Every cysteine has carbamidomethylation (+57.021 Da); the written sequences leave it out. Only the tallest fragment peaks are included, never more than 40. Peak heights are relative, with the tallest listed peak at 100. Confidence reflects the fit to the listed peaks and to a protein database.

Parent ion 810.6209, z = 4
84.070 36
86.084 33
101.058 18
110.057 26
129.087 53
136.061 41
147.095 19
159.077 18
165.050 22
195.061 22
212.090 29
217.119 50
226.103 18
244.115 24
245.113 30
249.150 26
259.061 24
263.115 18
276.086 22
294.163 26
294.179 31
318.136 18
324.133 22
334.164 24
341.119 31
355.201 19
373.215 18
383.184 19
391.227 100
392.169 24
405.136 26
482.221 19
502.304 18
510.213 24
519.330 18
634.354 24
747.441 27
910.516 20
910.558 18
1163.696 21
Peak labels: 294.179 [y2 +FK], 391.227 [y3 +P], 519.330 [y4 +K], 634.354 [y5 +D], 747.441 [y6 +I], 910.516 [y7 +Y], 502.304 [y4-NH3], 510.213 [int GHWE]
Best candidate: M[+15.9949]QEASNGKDT[+79.9663]MTGHWEIM[+15.9949]GLYIDKPFK (prob. 30%); or MQEAS[+79.9663]NGKDTM[+15.9949]TGHWEIM[+15.9949]GLYIDKPFK (prob. 10%); or M[+15.9949]QEASNGKDT[+79.9663]M[+15.9949]TGHWEIMGLYIDKPFK (prob. 10%)
The peaks do not settle the modification site.
Observed mass: 3238.454 Da

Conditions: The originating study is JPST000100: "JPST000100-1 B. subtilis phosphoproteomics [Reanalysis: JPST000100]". The sample material stems from Bacillus subtilis. The sample: extract: phosphopeptide enrichment. Proteins were proteolysed with trypsin. Tandem mass spectra were obtained on TripleTOF 5600.